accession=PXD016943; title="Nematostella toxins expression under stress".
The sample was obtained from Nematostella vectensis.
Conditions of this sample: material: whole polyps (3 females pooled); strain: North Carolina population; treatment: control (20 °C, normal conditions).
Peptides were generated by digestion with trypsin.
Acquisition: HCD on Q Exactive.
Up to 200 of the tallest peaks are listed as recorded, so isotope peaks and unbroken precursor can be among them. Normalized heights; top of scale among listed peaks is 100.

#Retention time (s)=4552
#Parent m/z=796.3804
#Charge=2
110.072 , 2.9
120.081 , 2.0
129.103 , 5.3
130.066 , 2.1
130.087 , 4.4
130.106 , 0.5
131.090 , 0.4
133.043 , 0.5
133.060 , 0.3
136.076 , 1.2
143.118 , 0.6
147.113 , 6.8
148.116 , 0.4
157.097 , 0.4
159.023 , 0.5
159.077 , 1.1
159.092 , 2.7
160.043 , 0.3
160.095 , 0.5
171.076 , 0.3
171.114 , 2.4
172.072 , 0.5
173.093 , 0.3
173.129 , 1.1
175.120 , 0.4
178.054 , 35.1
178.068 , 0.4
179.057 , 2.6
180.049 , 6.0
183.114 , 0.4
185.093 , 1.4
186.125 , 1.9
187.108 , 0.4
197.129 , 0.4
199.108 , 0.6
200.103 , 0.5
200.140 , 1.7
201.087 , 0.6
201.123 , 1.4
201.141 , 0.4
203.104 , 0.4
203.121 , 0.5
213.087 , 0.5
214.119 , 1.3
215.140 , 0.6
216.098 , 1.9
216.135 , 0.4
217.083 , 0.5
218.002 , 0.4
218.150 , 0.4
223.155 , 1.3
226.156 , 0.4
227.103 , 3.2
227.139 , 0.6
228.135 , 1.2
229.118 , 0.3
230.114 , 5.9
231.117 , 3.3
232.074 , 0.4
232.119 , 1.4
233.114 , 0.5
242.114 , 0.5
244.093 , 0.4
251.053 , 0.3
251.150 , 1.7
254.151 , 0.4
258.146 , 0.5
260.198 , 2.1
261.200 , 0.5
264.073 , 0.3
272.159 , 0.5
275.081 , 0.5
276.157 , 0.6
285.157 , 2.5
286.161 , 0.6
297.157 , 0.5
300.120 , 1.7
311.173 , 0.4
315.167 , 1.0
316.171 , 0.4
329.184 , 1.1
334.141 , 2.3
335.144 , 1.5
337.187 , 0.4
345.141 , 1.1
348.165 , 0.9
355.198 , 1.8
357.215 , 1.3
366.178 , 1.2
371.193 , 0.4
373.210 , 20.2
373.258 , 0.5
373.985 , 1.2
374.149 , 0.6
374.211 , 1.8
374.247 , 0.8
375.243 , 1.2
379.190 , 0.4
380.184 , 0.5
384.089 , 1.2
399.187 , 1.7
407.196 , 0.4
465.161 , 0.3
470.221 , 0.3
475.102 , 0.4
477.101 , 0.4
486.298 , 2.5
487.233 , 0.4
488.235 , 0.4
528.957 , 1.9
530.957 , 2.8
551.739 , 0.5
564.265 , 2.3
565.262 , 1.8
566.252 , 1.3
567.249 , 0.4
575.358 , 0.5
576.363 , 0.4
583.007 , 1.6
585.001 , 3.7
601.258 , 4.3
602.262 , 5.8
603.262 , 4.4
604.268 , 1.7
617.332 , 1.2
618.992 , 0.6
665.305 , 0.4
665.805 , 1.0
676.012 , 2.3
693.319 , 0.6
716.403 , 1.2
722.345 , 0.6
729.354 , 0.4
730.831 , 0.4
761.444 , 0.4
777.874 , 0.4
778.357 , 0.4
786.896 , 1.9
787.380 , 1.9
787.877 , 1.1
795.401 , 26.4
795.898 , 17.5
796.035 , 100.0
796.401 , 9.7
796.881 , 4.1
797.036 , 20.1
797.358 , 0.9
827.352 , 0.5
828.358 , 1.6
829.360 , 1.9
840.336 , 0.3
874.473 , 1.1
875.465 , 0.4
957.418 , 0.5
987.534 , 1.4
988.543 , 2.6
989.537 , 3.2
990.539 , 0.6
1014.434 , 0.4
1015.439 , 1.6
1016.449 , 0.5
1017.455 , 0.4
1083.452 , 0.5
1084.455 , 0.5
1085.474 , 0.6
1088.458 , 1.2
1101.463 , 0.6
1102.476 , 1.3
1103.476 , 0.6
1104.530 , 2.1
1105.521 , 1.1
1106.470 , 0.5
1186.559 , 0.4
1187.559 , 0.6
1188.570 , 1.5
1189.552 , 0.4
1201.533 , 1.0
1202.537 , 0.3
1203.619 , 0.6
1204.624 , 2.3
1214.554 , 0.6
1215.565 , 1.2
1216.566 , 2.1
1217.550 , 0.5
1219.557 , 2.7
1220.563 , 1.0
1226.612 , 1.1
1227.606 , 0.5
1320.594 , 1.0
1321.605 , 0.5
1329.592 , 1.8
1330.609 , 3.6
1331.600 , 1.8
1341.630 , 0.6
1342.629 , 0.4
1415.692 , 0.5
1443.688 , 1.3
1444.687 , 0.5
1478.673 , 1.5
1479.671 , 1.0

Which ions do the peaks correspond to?
y1 147.113
y2 276.157
y4 486.298
y5 617.332
y6 716.403
y8 874.473
y10 1104.530
y12 1320.594
y14 1478.673
b2 171.114
b3 272.159
b4 373.210
b5 488.235
b11 1106.470
b12 1219.557
y1-H2O 129.103
y1-NH3 130.087
y2-H2O 258.146
y14-H2O^2+ 730.831
b3-H2O 254.151
b4-H2O 355.198
b5-H2O 470.221
b10-H2O 957.418
b11-H2O 1088.458
a2 143.118
p-H2O^2+ 787.380
y1-H2O iso1 130.106
y1-NH3 iso1 131.090
y1 iso1 148.116
p-H2O^2+ iso1 787.877
b12 iso1 1220.563
y12 iso1 1321.605
y14 iso1 1479.671

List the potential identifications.
IGTTDDDGTVMIPEK (confidence 90%)

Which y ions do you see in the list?
y1, y2, y4, y5, y6, y8, y10, y12 and y14.

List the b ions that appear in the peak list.
b2, b3, b4, b5, b11 and b12.